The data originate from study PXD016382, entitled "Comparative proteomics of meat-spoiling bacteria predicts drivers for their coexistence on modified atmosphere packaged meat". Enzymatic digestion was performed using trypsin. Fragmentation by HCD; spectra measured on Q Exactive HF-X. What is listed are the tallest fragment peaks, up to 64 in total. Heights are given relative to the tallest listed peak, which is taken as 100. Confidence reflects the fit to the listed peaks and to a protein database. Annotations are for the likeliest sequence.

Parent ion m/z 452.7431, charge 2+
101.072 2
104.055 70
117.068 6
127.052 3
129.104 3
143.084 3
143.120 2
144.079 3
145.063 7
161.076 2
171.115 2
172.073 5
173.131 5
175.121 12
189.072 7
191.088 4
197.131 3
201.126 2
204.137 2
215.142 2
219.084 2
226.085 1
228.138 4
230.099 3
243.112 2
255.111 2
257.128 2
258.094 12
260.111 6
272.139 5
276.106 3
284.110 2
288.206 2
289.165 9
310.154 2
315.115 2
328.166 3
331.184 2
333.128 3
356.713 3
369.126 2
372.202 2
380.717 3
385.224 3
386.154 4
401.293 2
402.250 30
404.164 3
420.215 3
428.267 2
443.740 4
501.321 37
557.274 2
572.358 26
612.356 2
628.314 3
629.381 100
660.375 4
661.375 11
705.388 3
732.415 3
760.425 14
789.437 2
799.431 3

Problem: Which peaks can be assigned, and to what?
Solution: 175.121: y1; 289.165: y2; 402.250: y3; 501.321: y4; 572.358: y5; 629.381: y6; 760.425: y7; 380.717: y7++; 145.063: b2; 276.106: b3; 333.128: b4; 404.164: b5; 272.139: y2-NH3; 385.224: y3-NH3; 612.356: y6-NH3; 372.202: y7-NH3++; 127.052: b2-H2O; 258.094: b3-H2O; 315.115: b4-H2O; 386.154: b5-H2O; 117.068: a2; 443.740: p-H2O++; 143.120: internal-AV-CO; 161.076: internal-MG-CO; 171.115: internal-AV; 189.072: internal-MG; 191.088: internal-SM-CO; 219.084: internal-SM; 228.138: internal-IN; 260.111: internal-MGA; 104.055: immonium M

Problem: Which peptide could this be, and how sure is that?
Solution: GSMGAVINR (prob. 99%)

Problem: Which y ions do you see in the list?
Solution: y1, y2, y3, y4, y5, y6 and y7.